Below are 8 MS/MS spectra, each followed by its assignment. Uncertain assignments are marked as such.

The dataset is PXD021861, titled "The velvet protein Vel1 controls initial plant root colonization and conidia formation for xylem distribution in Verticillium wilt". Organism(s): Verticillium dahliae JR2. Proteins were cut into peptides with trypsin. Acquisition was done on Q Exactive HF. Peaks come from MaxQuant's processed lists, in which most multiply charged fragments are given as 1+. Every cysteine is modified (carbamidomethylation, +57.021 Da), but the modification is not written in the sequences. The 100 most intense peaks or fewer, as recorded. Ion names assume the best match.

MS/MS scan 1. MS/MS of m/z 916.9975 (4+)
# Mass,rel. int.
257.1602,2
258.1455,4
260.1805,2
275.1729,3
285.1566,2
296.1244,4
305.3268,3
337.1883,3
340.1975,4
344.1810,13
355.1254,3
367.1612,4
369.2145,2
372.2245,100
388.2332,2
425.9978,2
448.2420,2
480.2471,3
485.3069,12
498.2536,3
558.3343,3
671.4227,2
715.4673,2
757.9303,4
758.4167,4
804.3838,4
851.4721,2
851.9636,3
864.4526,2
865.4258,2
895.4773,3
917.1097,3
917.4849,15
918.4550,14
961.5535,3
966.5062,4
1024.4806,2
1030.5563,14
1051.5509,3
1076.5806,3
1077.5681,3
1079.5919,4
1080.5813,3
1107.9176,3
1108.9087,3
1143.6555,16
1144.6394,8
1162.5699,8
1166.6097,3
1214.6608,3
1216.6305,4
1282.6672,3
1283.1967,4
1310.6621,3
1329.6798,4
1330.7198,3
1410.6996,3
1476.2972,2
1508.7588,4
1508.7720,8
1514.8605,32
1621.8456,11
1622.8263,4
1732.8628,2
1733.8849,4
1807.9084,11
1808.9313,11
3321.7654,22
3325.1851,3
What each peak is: 257.1602 y2-18 | 258.1455 y2-17 | 275.1729 y2 | 340.1975 internal PNK | 344.1810 b3 | 369.2145 internal PSAL | 372.2245 y3 | 485.3069 y4 | 498.2536 internal PSALE | 757.9303 y13^2 | 961.5535 y8 | 1076.5806 y9 | 1107.9176 y29^3 | 1330.7198 y23-17^2 | 1514.8605 y13 | 3321.7654 y29
Shortlist:
#1 TLEPSALEFLHAISVENIWPNKVDYSIIIPQK - weak

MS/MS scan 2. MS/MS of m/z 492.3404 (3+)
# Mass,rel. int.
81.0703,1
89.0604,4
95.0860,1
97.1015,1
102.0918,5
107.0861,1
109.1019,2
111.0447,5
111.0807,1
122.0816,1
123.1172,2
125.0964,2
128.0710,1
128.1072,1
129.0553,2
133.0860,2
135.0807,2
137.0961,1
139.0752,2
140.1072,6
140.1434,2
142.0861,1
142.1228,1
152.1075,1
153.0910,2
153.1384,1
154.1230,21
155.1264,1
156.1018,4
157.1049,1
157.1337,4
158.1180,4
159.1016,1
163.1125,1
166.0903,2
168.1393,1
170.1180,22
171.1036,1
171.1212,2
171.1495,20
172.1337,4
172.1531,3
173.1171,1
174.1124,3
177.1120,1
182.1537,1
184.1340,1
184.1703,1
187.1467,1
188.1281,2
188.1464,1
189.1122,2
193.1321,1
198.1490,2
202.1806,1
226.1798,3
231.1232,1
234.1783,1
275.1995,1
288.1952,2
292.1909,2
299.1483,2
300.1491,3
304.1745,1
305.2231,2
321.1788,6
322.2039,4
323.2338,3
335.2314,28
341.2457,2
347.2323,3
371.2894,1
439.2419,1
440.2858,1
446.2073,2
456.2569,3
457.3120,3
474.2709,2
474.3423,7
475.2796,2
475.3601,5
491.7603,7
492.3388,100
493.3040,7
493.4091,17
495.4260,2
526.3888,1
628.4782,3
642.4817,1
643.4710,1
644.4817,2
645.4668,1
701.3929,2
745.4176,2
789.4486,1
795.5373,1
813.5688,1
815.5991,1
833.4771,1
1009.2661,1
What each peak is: none made
Shortlist: unidentified

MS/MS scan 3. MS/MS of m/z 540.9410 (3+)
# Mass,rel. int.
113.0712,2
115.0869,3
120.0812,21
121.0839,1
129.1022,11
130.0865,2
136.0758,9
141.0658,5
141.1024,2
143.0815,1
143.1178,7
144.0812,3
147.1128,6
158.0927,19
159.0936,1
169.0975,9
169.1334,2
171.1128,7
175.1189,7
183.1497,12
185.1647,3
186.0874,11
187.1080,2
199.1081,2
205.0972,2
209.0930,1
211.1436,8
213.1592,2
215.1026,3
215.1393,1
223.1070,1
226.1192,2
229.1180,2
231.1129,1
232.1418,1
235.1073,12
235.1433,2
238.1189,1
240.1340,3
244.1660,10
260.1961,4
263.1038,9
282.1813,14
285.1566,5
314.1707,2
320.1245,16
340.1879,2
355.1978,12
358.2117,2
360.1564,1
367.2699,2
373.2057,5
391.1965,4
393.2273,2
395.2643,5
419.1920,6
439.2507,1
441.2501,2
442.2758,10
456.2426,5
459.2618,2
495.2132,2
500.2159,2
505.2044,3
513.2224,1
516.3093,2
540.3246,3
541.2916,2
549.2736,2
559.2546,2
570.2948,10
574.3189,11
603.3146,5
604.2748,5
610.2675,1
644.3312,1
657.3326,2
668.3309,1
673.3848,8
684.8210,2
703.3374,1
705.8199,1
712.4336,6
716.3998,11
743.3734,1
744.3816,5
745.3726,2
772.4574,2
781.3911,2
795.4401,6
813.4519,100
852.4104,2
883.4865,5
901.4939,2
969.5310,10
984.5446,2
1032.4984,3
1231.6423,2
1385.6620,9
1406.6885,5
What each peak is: none made
Shortlist: no reliable match

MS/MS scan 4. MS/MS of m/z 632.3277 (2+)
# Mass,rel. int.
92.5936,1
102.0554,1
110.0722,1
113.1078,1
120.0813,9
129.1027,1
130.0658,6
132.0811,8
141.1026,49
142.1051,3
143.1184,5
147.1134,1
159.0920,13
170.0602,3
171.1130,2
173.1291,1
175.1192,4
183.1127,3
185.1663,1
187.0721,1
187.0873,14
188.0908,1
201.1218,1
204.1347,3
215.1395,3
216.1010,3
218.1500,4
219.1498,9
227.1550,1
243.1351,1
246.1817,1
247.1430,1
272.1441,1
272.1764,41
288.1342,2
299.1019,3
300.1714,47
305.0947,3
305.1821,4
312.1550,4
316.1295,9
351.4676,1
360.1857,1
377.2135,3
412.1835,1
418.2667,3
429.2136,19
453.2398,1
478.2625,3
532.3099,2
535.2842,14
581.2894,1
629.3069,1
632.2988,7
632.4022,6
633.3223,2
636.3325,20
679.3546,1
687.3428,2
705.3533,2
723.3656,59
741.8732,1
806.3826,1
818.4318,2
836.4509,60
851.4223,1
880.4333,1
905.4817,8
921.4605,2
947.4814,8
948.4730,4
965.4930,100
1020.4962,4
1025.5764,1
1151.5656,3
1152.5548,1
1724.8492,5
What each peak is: none made
Shortlist: no peptide assigned

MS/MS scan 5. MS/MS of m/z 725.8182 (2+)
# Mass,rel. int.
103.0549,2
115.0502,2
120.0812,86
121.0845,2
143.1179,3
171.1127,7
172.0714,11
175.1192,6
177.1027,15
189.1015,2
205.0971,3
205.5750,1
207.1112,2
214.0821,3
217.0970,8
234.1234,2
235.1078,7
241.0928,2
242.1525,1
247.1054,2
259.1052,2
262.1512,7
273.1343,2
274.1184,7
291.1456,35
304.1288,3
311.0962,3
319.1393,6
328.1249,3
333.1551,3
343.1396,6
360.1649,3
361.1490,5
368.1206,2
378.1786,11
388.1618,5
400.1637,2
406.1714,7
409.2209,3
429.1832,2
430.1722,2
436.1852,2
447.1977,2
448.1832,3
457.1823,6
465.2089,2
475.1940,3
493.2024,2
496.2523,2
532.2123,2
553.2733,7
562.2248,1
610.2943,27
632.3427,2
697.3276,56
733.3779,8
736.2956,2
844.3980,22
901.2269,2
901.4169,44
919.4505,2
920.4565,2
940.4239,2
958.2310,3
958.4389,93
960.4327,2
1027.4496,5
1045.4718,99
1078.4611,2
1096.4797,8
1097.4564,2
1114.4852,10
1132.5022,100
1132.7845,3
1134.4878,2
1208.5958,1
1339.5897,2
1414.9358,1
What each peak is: none made
Shortlist: unknown

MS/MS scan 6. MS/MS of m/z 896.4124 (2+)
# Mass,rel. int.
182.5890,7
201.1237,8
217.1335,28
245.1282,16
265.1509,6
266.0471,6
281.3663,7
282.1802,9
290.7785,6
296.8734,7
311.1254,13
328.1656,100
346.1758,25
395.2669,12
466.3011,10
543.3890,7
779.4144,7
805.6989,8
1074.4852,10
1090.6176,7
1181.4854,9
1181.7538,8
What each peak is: none made
Shortlist: unknown

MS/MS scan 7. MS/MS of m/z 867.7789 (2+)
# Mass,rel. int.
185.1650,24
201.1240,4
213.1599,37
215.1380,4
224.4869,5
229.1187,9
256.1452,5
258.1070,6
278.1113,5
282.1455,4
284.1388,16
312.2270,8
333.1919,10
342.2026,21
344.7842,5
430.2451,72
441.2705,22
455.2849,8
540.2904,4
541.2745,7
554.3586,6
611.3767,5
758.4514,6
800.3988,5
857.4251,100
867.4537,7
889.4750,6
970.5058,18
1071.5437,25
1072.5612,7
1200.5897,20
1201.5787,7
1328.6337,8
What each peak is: none made
Shortlist: unidentified

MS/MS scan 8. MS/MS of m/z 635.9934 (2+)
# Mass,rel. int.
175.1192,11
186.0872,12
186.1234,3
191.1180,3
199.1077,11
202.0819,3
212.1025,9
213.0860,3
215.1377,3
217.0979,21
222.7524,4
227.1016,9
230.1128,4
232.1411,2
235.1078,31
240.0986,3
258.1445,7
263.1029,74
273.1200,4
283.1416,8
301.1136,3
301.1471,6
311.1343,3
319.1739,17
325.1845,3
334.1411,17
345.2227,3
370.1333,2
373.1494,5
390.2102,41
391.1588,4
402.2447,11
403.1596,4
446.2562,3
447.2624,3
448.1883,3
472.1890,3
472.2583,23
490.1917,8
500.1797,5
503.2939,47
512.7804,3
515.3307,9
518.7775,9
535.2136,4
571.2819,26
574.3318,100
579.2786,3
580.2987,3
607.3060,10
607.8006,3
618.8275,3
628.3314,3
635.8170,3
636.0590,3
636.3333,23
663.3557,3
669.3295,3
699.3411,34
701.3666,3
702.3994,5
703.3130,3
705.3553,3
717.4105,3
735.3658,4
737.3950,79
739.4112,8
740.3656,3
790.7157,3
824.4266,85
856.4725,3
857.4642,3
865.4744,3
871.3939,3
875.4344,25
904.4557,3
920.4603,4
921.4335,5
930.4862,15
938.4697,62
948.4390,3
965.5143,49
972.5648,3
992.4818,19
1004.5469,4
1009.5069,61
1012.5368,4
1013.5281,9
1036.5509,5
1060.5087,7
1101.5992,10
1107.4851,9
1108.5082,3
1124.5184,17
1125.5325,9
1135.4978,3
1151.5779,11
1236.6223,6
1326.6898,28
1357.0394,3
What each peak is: none made
Shortlist: no confident match